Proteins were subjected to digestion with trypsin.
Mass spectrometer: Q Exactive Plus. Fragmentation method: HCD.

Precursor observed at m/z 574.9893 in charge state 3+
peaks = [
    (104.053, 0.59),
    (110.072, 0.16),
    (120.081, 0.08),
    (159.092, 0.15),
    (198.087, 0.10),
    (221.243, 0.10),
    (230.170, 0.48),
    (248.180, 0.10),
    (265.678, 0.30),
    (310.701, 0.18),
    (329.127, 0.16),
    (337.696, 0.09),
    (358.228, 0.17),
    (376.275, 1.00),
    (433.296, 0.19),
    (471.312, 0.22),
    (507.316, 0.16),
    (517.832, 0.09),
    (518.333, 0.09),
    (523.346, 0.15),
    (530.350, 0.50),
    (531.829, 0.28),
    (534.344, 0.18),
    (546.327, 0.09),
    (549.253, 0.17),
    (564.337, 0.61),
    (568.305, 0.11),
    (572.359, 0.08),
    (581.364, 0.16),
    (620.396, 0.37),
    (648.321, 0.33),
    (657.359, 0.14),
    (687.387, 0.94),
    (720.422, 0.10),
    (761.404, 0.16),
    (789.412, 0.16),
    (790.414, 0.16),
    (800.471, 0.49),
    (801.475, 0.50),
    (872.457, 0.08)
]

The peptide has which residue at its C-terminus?
It is lysine (K).

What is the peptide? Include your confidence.
[TMT6plex]-GDM[Oxidation]VILNDPFK[TMT6plex] - high, 99%

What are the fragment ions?
  376.275 y1
  523.346 y2
  620.396 y3
  310.701 y3^2+
  549.253 b3
  648.321 b4
  761.404 b5
  104.053 imm M
  120.081 imm F
  230.170 tag ion

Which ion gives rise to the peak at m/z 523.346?
m/z 523.346, ion y2, the last 2 residues (FK), charge 1+.

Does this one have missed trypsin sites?
No missed sites.

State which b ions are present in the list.
b3, b4 and b5.